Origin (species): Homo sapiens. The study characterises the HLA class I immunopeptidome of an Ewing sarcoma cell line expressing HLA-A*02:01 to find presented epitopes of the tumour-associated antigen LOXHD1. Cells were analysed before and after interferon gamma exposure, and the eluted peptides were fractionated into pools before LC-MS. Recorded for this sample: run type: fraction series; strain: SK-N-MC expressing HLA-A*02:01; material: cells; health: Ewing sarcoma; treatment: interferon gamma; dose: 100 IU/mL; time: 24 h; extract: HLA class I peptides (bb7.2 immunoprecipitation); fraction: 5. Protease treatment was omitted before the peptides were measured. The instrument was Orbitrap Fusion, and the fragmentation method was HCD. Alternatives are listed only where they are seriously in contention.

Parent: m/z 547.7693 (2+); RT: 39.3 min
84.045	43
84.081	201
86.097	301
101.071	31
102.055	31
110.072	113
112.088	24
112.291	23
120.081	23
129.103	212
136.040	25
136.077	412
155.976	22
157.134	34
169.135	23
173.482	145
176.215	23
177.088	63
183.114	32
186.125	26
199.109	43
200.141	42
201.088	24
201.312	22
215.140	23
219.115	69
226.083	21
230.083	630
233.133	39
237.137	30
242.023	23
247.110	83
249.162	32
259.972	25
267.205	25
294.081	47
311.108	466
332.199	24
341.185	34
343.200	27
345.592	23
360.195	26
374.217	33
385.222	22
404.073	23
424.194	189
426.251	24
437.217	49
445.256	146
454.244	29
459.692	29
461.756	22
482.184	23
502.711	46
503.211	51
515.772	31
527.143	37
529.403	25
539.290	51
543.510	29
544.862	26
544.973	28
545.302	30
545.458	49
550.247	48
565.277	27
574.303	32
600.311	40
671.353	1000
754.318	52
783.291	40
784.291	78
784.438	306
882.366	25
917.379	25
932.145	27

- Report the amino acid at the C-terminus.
  A (alanine).

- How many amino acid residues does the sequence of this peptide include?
  It contains 9 residues.

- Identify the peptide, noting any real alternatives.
  YM[+15.9949]IPEARQA, probability 99%

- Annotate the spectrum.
  - immonium E-H2O, 84.045
- immonium L/I, 86.097
- immonium Q, 101.071
- immonium E, 102.055
- immonium R-NH3, 112.088
- immonium Y, 136.077
- y2-NH3, 201.088
- b2-CH4SO, 247.110
- b2, 311.108
- b3-CH4SO, 360.195
- y3, 374.217
- b3, 424.194
- y4, 445.256
- internal PEAR, 454.244
- precursor-CH4SO++, 515.772
- y5, 574.303
- y6, 671.353
- y7, 784.438